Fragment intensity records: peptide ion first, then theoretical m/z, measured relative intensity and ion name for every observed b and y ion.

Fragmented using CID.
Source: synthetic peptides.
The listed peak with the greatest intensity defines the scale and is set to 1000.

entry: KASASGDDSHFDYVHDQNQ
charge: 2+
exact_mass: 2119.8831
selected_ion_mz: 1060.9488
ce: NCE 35
mz_array: [358.208, 389.178, 410.178, 445.241, 502.262, 504.205, 552.241, 583.249, 617.289, 641.264, 651.779, 691.286, 732.316, 740.332, 752.808, 809.350, 810.321, 819.348, 838.832, 866.864, 882.348, 903.396, 917.867, 930.893, 956.407, 961.383, 987.914, 996.901, 1018.422, 1103.475, 1165.491, 1218.502, 1302.550, 1381.566, 1389.582, 1480.634, 1504.609, 1617.693, 1619.636, 1676.657, 1732.720, 1763.689, 1834.726, 1860.778, 1992.795]
intensity_array: [14, 60, 10, 18, 9, 59, 3, 3, 196, 547, 14, 43, 480, 191, 15, 125, 91, 96, 16, 289, 12, 533, 26, 202, 239, 232, 1000, 190, 271, 242, 207, 555, 102, 196, 408, 578, 197, 158, 74, 57, 214, 33, 14, 8, 2]
label: ["b4", "y3", "b9(2+)", "b5", "b6", "y4", "b11(2+)", "y9(2+)", "b7", "y5", "y10(2+)", "b13(2+)", "b8", "y6", "y12(2+)", "b15(2+)", "y13(2+)", "b9", "y14(2+)", "b16(2+)", "y15(2+)", "y7", "y16(2+)", "b17(2+)", "b10", "y17(2+)", "b18(2+)", "y18(2+)", "y8", "b11", "y9", "b12", "y10", "b13", "y11", "b14", "y12", "b15", "y13", "y14", "b16", "y15", "y16", "b17", "y18"]

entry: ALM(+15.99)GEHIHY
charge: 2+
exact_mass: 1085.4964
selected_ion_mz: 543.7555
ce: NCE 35
mz_array: [182.081, 185.128, 285.145, 319.140, 328.147, 332.164, 349.666, 378.177, 384.689, 389.185, 432.224, 451.695, 453.219, 508.237, 518.228, 569.283, 655.287, 698.326, 755.347, 768.371, 902.383, 905.430, 1015.467]
intensity_array: [35, 56, 3, 132, 2, 60, 1, 5, 4, 16, 93, 1000, 768, 199, 44, 157, 83, 41, 490, 128, 253, 66, 1]
label: ["y1", "b2", "y4(2+)", "y2", "b6(2+)", "b3", "y5(2+)", "y6(2+)", "b7(2+)", "b4", "y3", "y7(2+)", "b8(2+)", "y8(2+)", "b5", "y4", "b6", "y5", "y6", "b7", "y7", "b8", "y8"]

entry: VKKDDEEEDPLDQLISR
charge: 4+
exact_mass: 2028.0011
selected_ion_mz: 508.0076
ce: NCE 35
mz_array: [175.119, 188.121, 196.111, 228.171, 236.150, 239.126, 244.663, 262.151, 282.140, 308.692, 325.154, 356.266, 358.185, 363.496, 366.206, 375.235, 395.847, 422.706, 422.748, 433.542, 471.274, 471.293, 487.227, 488.319, 528.788, 544.741, 586.320, 593.267, 593.309, 601.286, 616.378, 618.970, 643.985, 649.809, 657.830, 707.323, 715.362, 722.352, 731.405, 771.352, 779.865, 827.894, 837.379, 844.405, 844.489, 884.436, 901.426, 941.541, 965.474, 973.447, 1088.474, 1298.611, 1314.654, 1413.638]
intensity_array: [16, 15, 1, 5, 1, 1, 68, 147, 2, 61, 2, 3, 26, 3, 60, 789, 16, 12, 12, 50, 20, 20, 22, 236, 2, 108, 11, 209, 209, 7, 87, 54, 9, 266, 8, 263, 49, 3, 79, 1000, 1, 165, 1, 2, 2, 4, 3, 1, 1, 1, 3, 1, 1, 1]
label: ["y1", "y3(2+)", "b5(3+)", "b2", "b4(2+)", "b6(3+)", "y4(2+)", "y2", "b7(3+)", "y5(2+)", "b8(3+)", "b3", "b6(2+)", "b9(3+)", "y6(2+)", "y3", "b10(3+)", "b7(2+)", "y7(2+)", "b11(3+)", "y8(2+)", "b4", "b8(2+)", "y4", "y9(2+)", "b9(2+)", "b5", "b10(2+)", "y10(2+)", "y15(3+)", "y5", "b16(3+)", "y16(3+)", "b11(2+)", "y11(2+)", "b12(2+)", "b6", "y12(2+)", "y6", "b13(2+)", "y13(2+)", "b14(2+)", "y14(2+)", "b7", "y7", "b15(2+)", "y15(2+)", "y8", "y16(2+)", "b8", "b9", "b11", "y11", "b12"]

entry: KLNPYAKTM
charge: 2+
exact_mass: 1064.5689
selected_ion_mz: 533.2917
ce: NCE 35
mz_array: [150.058, 227.145, 242.186, 251.106, 307.154, 308.676, 344.195, 355.681, 356.229, 379.201, 408.242, 412.702, 450.238, 453.282, 458.766, 469.244, 613.301, 616.345, 687.382, 710.354, 815.477, 824.397, 916.525, 937.481]
intensity_array: [5, 3, 61, 330, 1, 2, 8, 12, 118, 110, 11, 17, 214, 11, 621, 47, 51, 60, 242, 442, 1000, 273, 30, 220]
label: ["y1", "b4(2+)", "b2", "y2", "y5(2+)", "b5(2+)", "b6(2+)", "y6(2+)", "b3", "y3", "b7(2+)", "y7(2+)", "y4", "b4", "b8(2+)", "y8(2+)", "y5", "b5", "b6", "y6", "b7", "y7", "b8", "y8"]

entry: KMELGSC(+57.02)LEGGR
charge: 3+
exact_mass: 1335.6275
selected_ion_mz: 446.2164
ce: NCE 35
mz_array: [130.575, 145.085, 175.119, 195.096, 209.606, 232.140, 260.143, 266.148, 280.149, 289.162, 323.665, 346.163, 389.679, 403.680, 418.190, 418.204, 460.222, 474.732, 502.269, 524.744, 531.289, 539.253, 553.254, 559.291, 581.765, 604.774, 646.323, 691.319, 778.351, 806.354, 835.373, 919.438]
intensity_array: [5, 2, 13, 2, 43, 41, 13, 157, 5, 683, 48, 144, 176, 237, 1000, 1000, 289, 64, 106, 823, 346, 40, 44, 49, 9, 26, 77, 31, 3, 178, 2, 48]
label: ["b2(2+)", "y3(2+)", "y1", "b3(2+)", "y4(2+)", "y2", "b2", "y5(2+)", "b5(2+)", "y3", "b6(2+)", "y6(2+)", "y7(2+)", "b7(2+)", "y8(2+)", "y4", "b8(2+)", "y9(2+)", "b4", "b9(2+)", "y5", "y10(2+)", "b10(2+)", "b5", "b11(2+)", "y11(2+)", "b6", "y6", "y7", "b7", "y8", "b8"]

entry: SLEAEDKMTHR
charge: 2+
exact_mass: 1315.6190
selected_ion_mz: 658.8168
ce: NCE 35
mz_array: [201.123, 312.178, 330.166, 336.684, 387.187, 394.198, 401.203, 413.226, 452.708, 458.719, 494.237, 503.232, 530.246, 544.266, 558.759, 615.301, 645.273, 672.361, 773.368, 787.388, 904.408, 916.431, 987.468, 1005.456, 1116.510, 1142.515]
intensity_array: [128, 177, 339, 104, 36, 64, 115, 313, 66, 106, 1000, 47, 171, 662, 860, 417, 489, 961, 78, 560, 210, 401, 455, 57, 192, 342]
label: ["b2", "y2", "b3", "y5(2+)", "b7(2+)", "y6(2+)", "b4", "y3", "b8(2+)", "y7(2+)", "y8(2+)", "b9(2+)", "b5", "y4", "y9(2+)", "y10(2+)", "b6", "y5", "b7", "y6", "b8", "y7", "y8", "b9", "y9", "b10"]

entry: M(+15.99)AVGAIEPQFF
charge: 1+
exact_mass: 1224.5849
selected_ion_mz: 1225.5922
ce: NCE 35
mz_array: [375.170, 441.213, 446.207, 538.266, 559.291, 667.309, 688.333, 780.393, 785.386, 851.430, 908.451, 913.445, 1007.520, 1060.513, 1078.557]
intensity_array: [3, 18, 30, 867, 92, 304, 980, 78, 29, 31, 355, 325, 203, 1000, 56]
label: ["b4", "y3", "b5", "y4", "b6", "y5", "b7", "y6", "b8", "y7", "y8", "b9", "y9", "b10", "y10"]

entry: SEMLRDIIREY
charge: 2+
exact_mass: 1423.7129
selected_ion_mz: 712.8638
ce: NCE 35
mz_array: [217.082, 309.157, 311.124, 347.200, 348.122, 423.213, 461.206, 467.225, 479.755, 539.306, 557.805, 580.309, 604.826, 617.308, 622.327, 669.348, 693.393, 732.334, 808.420, 845.419, 958.503, 964.521, 1077.605, 1114.604, 1208.646, 1243.646]
intensity_array: [44, 3, 26, 13, 91, 26, 20, 127, 21, 55, 250, 113, 1000, 87, 723, 57, 441, 408, 165, 127, 196, 13, 18, 31, 139, 17]
label: ["b2", "b5(2+)", "y2", "y5(2+)", "b3", "b7(2+)", "b4", "y3", "b8(2+)", "y8(2+)", "b9(2+)", "y4", "y9(2+)", "b5", "b10(2+)", "y10(2+)", "y5", "b6", "y6", "b7", "b8", "y7", "y8", "b9", "y9", "b10"]

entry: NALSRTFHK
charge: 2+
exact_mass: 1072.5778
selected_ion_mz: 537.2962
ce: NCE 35
mz_array: [186.087, 284.172, 299.171, 322.180, 386.203, 388.214, 431.240, 444.756, 464.243, 480.275, 532.288, 542.305, 643.352, 688.389, 775.421, 790.421, 888.505, 927.480, 959.542]
intensity_array: [113, 111, 153, 66, 141, 85, 178, 392, 1000, 665, 27, 38, 243, 139, 323, 573, 256, 757, 14]
label: ["b2", "y2", "b3", "b6(2+)", "b4", "y6(2+)", "y3", "y7(2+)", "b8(2+)", "y8(2+)", "y4", "b5", "b6", "y5", "y6", "b7", "y7", "b8", "y8"]

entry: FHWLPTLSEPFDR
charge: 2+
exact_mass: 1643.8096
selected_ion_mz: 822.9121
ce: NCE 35
mz_array: [285.135, 290.146, 375.674, 391.703, 432.217, 437.214, 448.245, 471.214, 491.761, 531.267, 534.267, 556.282, 584.298, 587.809, 663.310, 680.848, 681.351, 735.856, 749.378, 750.342, 782.398, 863.426, 895.482, 964.473, 982.515, 1061.526, 1111.557, 1174.610, 1208.610, 1355.678, 1360.690, 1470.705, 1497.749]
intensity_array: [264, 4, 1, 1, 1, 16, 3, 497, 1, 16, 95, 66, 305, 1, 29, 4, 15, 1, 28, 152, 9, 20, 51, 28, 21, 1000, 56, 260, 1, 2, 348, 18, 1]
label: ["b2", "y2", "y6(2+)", "b6(2+)", "y7(2+)", "y3", "b7(2+)", "b3", "b8(2+)", "y9(2+)", "y4", "b9(2+)", "b4", "y10(2+)", "y5", "y11(2+)", "b5", "b12(2+)", "y12(2+)", "y6", "b6", "y7", "b7", "y8", "b8", "y9", "b9", "y10", "b10", "b11", "y11", "b12", "y12"]

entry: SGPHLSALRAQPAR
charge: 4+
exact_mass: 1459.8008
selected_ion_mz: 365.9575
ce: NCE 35
mz_array: [145.061, 172.108, 175.119, 190.090, 233.473, 236.137, 242.114, 246.156, 246.632, 271.168, 290.148, 294.847, 307.175, 323.858, 325.666, 330.854, 343.209, 349.706, 373.540, 379.172, 382.208, 406.248, 407.239, 429.570, 439.590, 441.767, 458.597, 460.259, 471.267, 485.283, 492.257, 541.825, 542.305, 559.807, 579.289, 610.355, 643.852, 650.326, 763.410]
intensity_array: [69, 8, 4, 1, 5, 4, 1, 13, 13, 3, 11, 8, 7, 7, 13, 5, 27, 15, 4, 17, 1, 53, 45, 2, 1000, 76, 224, 5, 4, 86, 5, 48, 48, 6, 3, 5, 1, 1, 1]
label: ["b2", "y3(2+)", "y1", "b4(2+)", "y6(3+)", "y4(2+)", "b3", "y2", "b5(2+)", "y7(3+)", "b6(2+)", "y8(3+)", "b9(3+)", "y9(3+)", "b7(2+)", "b10(3+)", "y3", "y6(2+)", "b11(3+)", "b4", "b8(2+)", "y7(2+)", "y11(3+)", "b13(3+)", "y12(3+)", "y8(2+)", "y13(3+)", "b9(2+)", "y4", "y9(2+)", "b5", "y10(2+)", "y5", "b11(2+)", "b6", "y11(2+)", "b13(2+)", "b7", "b8"]

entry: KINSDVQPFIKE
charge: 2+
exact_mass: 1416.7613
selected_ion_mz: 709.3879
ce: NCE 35
mz_array: [242.186, 276.155, 329.182, 356.229, 389.239, 393.211, 441.738, 443.261, 515.272, 536.308, 558.288, 571.814, 588.798, 633.361, 635.861, 645.340, 657.357, 761.419, 785.415, 860.488, 882.468, 975.515, 1029.536, 1062.547, 1142.620, 1176.589, 1270.715, 1289.674]
intensity_array: [53, 282, 1, 20, 87, 19, 47, 5, 22, 46, 199, 50, 5, 687, 53, 48, 193, 49, 654, 214, 23, 57, 339, 110, 1000, 275, 15, 190]
label: ["b2", "y2", "b6(2+)", "b3", "y3", "b7(2+)", "b8(2+)", "b4", "b9(2+)", "y4", "b5", "b10(2+)", "y10(2+)", "y5", "b11(2+)", "y11(2+)", "b6", "y6", "b7", "y7", "b8", "y8", "b9", "y9", "b10", "y10", "b11", "y11"]

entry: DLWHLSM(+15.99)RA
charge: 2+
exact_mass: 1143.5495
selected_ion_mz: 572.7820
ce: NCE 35
mz_array: [229.118, 246.156, 297.157, 333.174, 365.687, 376.690, 393.191, 415.198, 450.208, 458.727, 480.223, 515.269, 528.258, 552.257, 593.308, 665.341, 730.366, 752.373, 899.408, 916.446, 1029.530, 1055.509]
intensity_array: [35, 22, 7, 6, 247, 11, 34, 42, 108, 491, 345, 263, 1000, 193, 320, 150, 388, 34, 30, 71, 2, 8]
label: ["b2", "y2", "y5(2+)", "b5(2+)", "y6(2+)", "b6(2+)", "y3", "b3", "b7(2+)", "y7(2+)", "y4", "y8(2+)", "b8(2+)", "b4", "y5", "b5", "y6", "b6", "b7", "y7", "y8", "b8"]

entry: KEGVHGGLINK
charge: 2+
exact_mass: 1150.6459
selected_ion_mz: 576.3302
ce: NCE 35
mz_array: [258.145, 261.156, 276.150, 301.187, 315.166, 333.172, 369.716, 374.240, 414.235, 446.256, 447.761, 487.324, 503.277, 512.283, 544.345, 551.294, 601.367, 608.315, 665.337, 738.426, 778.421, 837.494, 891.505, 894.516, 1005.548, 1023.558]
intensity_array: [127, 205, 37, 5, 9, 10, 72, 93, 134, 59, 218, 49, 918, 1000, 910, 353, 365, 44, 30, 522, 212, 58, 609, 447, 552, 409]
label: ["b2", "y2", "b5(2+)", "y6(2+)", "b3", "b7(2+)", "y7(2+)", "y3", "b4", "b9(2+)", "y9(2+)", "y4", "b10(2+)", "y10(2+)", "y5", "b5", "y6", "b6", "b7", "y7", "b8", "y8", "b9", "y9", "b10", "y10"]